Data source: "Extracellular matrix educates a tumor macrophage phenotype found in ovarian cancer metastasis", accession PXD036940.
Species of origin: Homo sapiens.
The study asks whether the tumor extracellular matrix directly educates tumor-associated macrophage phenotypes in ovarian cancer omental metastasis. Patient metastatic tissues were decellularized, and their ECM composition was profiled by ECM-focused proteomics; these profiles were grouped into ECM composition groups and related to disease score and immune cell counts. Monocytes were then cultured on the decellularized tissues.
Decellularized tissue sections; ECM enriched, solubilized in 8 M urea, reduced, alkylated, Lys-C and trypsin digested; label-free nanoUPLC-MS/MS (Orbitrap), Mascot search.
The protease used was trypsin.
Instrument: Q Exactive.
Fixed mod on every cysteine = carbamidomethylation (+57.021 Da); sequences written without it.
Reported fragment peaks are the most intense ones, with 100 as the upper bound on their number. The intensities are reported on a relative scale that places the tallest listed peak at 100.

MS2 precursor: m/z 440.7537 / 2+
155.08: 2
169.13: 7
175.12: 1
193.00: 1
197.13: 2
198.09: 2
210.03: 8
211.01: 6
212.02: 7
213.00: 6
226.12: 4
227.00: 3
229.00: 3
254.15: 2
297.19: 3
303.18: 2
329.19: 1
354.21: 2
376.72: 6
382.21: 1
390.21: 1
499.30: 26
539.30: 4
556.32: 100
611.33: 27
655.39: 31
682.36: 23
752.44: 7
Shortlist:
* AGPVGPVGAR: confident
Theoretical neutral mass: 879.4926 Da | Precursor error: +0.2 ppm | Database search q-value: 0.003 | From protein: Collagen alpha-1(I) chain (COL1A1, P02452) | Position in protein: 1075-1084 | Specificity: one end was not made by the enzyme
Peak labels:
y6 556.32
y7 655.39
y5 499.30
y8 752.44
PV-CO internal 169.13
y8++ 376.72
b3 226.12
y6-NH3 539.30
y3 303.18
GP internal 155.08
PV internal 197.13
a5 354.21
GPV internal 254.15
b5 382.21
y1 175.12